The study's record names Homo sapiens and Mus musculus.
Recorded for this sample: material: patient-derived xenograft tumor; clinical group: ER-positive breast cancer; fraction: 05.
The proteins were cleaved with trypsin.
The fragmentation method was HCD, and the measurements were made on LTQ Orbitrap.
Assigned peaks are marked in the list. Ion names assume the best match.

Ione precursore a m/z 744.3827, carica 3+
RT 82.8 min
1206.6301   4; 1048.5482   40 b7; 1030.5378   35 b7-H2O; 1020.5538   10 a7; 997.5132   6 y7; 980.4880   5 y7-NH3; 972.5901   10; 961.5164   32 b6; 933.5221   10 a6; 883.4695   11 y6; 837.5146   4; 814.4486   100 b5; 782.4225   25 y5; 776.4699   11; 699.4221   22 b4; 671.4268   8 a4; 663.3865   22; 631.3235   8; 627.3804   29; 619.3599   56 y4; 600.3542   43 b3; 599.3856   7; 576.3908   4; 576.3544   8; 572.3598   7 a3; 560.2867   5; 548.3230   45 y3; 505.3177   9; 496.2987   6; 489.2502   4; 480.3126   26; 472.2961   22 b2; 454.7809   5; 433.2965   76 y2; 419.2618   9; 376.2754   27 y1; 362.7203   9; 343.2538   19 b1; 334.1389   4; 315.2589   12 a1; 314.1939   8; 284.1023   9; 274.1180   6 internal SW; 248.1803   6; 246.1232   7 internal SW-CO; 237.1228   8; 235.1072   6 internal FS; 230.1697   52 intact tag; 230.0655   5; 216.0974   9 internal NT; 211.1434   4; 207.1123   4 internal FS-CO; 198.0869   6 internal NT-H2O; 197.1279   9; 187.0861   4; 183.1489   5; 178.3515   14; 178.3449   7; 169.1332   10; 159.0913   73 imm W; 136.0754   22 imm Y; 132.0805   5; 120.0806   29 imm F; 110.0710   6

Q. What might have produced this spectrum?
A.
#1 [TMT6plex]-IEQVDFSWNTYADGK[TMT6plex], almost certain, 99%